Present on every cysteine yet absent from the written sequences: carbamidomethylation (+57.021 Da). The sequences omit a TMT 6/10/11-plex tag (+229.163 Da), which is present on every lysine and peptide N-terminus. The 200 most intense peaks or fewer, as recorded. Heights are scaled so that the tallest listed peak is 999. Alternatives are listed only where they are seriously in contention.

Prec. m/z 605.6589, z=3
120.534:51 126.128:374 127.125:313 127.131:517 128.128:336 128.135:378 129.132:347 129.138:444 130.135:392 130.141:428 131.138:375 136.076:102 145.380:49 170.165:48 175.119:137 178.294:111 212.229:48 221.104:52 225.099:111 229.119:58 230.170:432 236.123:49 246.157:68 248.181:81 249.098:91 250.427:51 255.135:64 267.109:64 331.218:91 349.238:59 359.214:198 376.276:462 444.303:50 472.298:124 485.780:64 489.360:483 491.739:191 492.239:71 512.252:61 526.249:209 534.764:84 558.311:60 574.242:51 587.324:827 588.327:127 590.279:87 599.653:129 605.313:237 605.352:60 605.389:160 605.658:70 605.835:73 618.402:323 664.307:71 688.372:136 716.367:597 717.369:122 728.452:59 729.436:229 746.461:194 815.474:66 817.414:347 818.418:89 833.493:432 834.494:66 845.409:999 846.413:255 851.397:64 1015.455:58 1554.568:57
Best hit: ELDEEHSQELK
Assignment confidence: high
Alternative assignments: none
Molecular formula: C72[13C]8H129N17[15N]2O28 | Monoisotopic mass: 1813.9464 Da | Residues the ladder does not order: none
Peaks accounted for:
reporter ion: 126.128
reporter ion: 127.125
reporter ion: 127.131
reporter ion: 128.128
reporter ion: 128.135
reporter ion: 129.132
reporter ion: 129.138
reporter ion: 130.135
reporter ion: 130.141
reporter ion: 131.138
internal HS: 225.099
internal LD: 229.119
whole tag: 230.170
internal EH-H2O: 249.098
internal EH: 267.109
a1: 331.218
b1: 359.214
y1: 376.276
a2: 444.303
b2: 472.298
y6^2: 485.780
y2: 489.360
b6^2: 491.739
b6^2+i: 492.239
b7-H2O^2: 526.249
b3: 587.324
b3+i: 588.327
b8-H2O^2: 590.279
precursor-H2O^3: 599.653
precursor^3: 605.658
y3: 618.402
a4: 688.372
b4: 716.367
b4+i: 717.369
y4-H2O: 728.452
y4-NH3: 729.436
y4: 746.461
a5: 817.414
a5+i: 818.418
y5: 833.493
y5+i: 834.494
b5: 845.409
b5+i: 846.413

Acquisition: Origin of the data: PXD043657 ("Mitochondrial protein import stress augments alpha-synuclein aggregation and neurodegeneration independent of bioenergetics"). Sample origin: Mus musculus. Recorded for this sample: material: spinal cord, Triton X-100 insoluble fraction; extract: 0.5% Triton X-100 insoluble fraction. Proteins were digested with trypsin. Data were collected on Orbitrap Fusion Lumos.